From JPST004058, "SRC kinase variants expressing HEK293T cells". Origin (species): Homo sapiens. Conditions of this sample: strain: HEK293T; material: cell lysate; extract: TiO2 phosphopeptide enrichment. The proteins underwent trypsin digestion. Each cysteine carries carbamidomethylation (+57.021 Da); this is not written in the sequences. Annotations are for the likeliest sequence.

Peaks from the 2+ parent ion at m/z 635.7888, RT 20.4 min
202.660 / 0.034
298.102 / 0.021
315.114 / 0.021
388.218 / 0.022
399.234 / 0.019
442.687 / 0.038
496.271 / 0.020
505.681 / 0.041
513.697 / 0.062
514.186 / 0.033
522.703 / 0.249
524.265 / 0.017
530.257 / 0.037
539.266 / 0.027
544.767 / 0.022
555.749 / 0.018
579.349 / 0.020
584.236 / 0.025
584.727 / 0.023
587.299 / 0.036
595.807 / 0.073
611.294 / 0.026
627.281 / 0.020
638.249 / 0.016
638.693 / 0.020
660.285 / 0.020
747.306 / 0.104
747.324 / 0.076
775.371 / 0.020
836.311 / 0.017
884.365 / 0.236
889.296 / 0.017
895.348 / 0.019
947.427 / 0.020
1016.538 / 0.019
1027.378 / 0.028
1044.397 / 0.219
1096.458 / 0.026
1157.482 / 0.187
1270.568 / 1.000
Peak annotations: 747.306 = y5, 884.365 = y6, 442.687 = y6²⁺, 1044.397 = y7, 522.703 = y7²⁺, 1157.482 = y8, 524.265 = b4, 611.294 = b5, 1096.458 = b8, 399.234 = y3-H2O, 1027.378 = y7-NH3, 513.697 = y7-H2O²⁺, 514.186 = y7-NH3²⁺, 836.311 = b6-H2O, 496.271 = a4, 1270.568 = precursor
Rank 1: IICHSY[+79.9663]LER (confident, 99%)
PTMs: phosphorylation on Y6
Theoretical neutral mass: 1269.5577 Da
Mass error: +4.2 ppm
Share of listed intensity explained: 77%
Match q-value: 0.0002
Source protein: Inner centromere protein (INCENP, Q9NQS7)
Residues: 353-361
Precursor neutral mass: 1269.563 Da
Order not shown by the fragments: Y6-E8